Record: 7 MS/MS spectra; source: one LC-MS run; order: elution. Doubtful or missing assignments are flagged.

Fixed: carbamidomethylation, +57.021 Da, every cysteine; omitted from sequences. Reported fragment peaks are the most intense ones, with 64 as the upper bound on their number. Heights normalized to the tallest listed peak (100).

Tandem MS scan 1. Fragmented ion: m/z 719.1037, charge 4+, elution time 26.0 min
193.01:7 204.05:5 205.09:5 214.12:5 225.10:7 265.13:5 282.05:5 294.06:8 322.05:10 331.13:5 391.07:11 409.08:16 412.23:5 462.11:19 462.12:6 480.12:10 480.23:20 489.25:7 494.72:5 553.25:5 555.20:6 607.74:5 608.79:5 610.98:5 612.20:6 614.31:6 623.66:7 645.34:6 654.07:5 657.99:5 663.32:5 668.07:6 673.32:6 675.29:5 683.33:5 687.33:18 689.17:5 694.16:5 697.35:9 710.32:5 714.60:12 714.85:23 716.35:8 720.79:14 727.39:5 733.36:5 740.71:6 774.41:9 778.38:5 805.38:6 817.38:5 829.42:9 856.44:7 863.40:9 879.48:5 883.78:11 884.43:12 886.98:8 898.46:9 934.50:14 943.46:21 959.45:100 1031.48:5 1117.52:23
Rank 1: SHSENVSQHPLHVEVLHSEIMAHQK - good
Monoisotopic mass: 2872.4039 Da
Explained intensity: 26%
Bonds covered: 10 of 24
Explained peaks: 714.85 -> p-NH3⁴⁺; 943.46 -> y8; 934.50 -> y16²⁺; 714.60 -> p-H2O⁴⁺; 883.78 -> y23³⁺; 697.35 -> y24⁴⁺; 829.42 -> y14²⁺; 716.35 -> b19³⁺; 856.44 -> y7; 225.10 -> b2; 614.31 -> y5; 740.71 -> y19³⁺; 673.32 -> b18³⁺; 412.23 -> y3; 608.79 -> b11²⁺; 494.72 -> b9-H2O²⁺; 727.39 -> y6

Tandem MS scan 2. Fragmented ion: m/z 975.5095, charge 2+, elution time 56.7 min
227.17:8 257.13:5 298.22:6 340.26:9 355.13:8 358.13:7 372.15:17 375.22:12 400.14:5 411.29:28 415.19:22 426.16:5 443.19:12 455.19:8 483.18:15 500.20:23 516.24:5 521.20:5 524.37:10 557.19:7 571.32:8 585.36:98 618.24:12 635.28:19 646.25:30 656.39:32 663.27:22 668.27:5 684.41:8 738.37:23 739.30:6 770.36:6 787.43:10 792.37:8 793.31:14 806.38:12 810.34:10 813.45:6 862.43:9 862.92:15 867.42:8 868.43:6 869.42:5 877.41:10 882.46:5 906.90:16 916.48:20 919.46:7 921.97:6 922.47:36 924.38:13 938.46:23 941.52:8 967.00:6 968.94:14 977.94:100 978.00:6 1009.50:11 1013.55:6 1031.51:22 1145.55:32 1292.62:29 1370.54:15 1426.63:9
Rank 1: ILLAICEQAAETNNVYK - firm
Monoisotopic mass: 1948.9928 Da
Explained intensity: 17%
Bonds covered: 10 of 16
Explained peaks: 411.29 -> b4; 938.46 -> y8; 738.37 -> y6; 1009.50 -> y9; 524.37 -> b5; 340.26 -> b3; 862.43 -> y15²⁺; 1426.63 -> y12; 867.42 -> y7; 941.52 -> b8; 684.41 -> b6; 967.00 -> p-NH3²⁺; 813.45 -> b7; 770.36 -> y13²⁺

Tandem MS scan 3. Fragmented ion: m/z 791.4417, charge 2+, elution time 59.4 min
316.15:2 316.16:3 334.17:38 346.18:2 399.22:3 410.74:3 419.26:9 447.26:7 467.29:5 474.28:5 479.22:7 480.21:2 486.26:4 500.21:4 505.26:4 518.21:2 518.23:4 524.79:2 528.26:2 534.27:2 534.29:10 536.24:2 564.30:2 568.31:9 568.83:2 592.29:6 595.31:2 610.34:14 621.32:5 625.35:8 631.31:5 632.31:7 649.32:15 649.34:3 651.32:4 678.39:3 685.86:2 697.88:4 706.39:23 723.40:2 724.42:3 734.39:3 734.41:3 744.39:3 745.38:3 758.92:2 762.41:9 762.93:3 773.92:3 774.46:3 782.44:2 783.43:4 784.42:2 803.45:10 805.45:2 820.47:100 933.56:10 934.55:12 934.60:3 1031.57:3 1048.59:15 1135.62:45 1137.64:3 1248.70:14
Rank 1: GLYLSDIPIHNALR - firm
Monoisotopic mass: 1580.8675 Da
Explained intensity: 71%
Bonds covered: 8 of 13
Explained peaks: 820.47 -> y7; 1135.62 -> y10; 334.17 -> b3; 706.39 -> y12²⁺; 649.32 -> b6; 1048.59 -> y9; 610.34 -> y5; 1248.70 -> y11; 933.56 -> y8; 803.45 -> y7-NH3; 534.29 -> b5; 762.41 -> b7; 568.31 -> y10²⁺; 447.26 -> b4; 621.32 -> a6; 467.29 -> y8²⁺; 631.31 -> b6-H2O; 697.88 -> y12-NH3²⁺; 1031.57 -> y9-NH3; 744.39 -> b7-H2O; 762.93 -> y13²⁺; 410.74 -> y7²⁺; 524.79 -> y9²⁺; 782.44 -> p-H2O²⁺

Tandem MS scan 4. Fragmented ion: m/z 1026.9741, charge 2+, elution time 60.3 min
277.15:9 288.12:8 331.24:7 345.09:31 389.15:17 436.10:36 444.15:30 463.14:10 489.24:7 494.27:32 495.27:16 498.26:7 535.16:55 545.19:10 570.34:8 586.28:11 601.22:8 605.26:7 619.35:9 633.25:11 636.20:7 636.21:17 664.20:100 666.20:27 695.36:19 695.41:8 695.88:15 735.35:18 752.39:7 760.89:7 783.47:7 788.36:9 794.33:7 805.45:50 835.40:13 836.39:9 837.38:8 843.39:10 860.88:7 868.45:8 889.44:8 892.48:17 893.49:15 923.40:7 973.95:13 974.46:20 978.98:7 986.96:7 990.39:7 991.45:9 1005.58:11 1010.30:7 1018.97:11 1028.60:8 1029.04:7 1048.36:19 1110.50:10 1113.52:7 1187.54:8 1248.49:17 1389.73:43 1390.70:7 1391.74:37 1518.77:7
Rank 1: DCCVEPGTELSPTLPHQL - good
Monoisotopic mass: 2051.9292 Da
Explained intensity: 45%
Bonds covered: 8 of 17
Explained peaks: 664.20 -> b5; 535.16 -> b4; 805.45 -> y7; 1389.73 -> y13; 436.10 -> b3; 494.27 -> y4; 1048.36 -> b9; 695.36 -> y13²⁺; 636.21 -> a5; 892.48 -> y8; 1248.49 -> b11; 1005.58 -> y9; 889.44 -> y16²⁺; 288.12 -> int. GTE; 1518.77 -> y14; 498.26 -> int. PGTEL

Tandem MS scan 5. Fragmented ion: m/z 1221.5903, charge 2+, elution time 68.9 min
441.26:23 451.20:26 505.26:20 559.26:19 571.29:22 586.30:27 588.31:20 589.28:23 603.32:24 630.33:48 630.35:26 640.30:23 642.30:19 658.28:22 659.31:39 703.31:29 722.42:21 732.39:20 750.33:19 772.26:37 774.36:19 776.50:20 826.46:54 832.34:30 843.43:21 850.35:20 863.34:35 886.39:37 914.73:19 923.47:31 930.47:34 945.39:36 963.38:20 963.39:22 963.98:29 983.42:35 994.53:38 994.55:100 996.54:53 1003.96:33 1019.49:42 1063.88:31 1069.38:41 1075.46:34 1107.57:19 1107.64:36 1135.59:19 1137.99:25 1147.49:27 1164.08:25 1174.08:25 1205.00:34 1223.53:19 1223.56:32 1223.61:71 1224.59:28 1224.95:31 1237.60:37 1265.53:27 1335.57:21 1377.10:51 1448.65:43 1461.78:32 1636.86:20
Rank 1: TDTSIACTMPEGALPAPVPVCVR - good
Monoisotopic mass: 2441.1753 Da
Explained intensity: 22%
Bonds covered: 7 of 22
Explained peaks: 994.55 -> y9; 826.46 -> y7; 630.33 -> y5; 1448.65 -> b14; 1107.64 -> y10; 1461.78 -> y14; 832.34 -> b8-H2O; 589.28 -> b6; 963.39 -> b9-H2O; 1335.57 -> b13; 850.35 -> b8

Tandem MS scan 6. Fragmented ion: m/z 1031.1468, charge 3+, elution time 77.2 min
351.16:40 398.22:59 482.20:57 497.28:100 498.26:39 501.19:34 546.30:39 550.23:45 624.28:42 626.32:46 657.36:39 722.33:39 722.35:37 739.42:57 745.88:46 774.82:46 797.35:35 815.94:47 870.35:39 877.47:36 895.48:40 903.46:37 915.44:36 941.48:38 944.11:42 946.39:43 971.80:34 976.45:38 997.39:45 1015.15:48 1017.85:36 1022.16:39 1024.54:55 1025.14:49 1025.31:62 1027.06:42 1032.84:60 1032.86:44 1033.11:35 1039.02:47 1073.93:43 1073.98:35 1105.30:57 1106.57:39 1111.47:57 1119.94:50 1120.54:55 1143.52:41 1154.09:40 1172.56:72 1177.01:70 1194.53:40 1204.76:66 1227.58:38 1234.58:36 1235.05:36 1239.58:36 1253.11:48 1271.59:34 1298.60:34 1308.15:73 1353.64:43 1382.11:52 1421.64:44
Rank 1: LHFVELGSGPAVCLCHGFPESWYSWR - tentative
Explained peaks: 497.28 -> b4; 1177.01 -> y20²⁺; 398.22 -> b3; 739.42 -> b6; 1025.14 -> p-H2O³⁺; 626.32 -> b5; 1239.58 -> y9-H2O; 797.35 -> y12-H2O²⁺

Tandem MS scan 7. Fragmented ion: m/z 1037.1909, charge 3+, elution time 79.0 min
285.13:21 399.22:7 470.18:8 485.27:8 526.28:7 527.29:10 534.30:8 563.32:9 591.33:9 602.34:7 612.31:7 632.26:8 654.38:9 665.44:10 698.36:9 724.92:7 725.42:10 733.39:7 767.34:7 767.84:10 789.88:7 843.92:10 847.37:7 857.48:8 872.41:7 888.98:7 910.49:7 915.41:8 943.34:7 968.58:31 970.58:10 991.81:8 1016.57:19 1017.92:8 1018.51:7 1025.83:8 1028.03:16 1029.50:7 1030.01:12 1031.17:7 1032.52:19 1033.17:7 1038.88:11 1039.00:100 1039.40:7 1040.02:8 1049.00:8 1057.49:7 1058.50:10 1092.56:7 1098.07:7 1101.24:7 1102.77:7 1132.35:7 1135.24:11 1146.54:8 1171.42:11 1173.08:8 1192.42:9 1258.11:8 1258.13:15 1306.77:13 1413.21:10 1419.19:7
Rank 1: HFLQATGCSMESALEAASLHPAQLLGLEK - tentative
Explained peaks: 968.58 -> y9; 285.13 -> b2; 767.84 -> b14²⁺ M+1; 1413.21 -> y27²⁺; 698.36 -> b6; 1146.54 -> b22-H2O²⁺; 915.41 -> b8; 767.34 -> b14²⁺; 1031.17 -> p-H2O³⁺; 526.28 -> b4; 1098.07 -> y21²⁺

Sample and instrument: The biological material was derived from Homo sapiens. Recorded for this sample: material: esophagogastric junction tissue. Enzyme used for proteolysis: trypsin. Instrument: autoflex.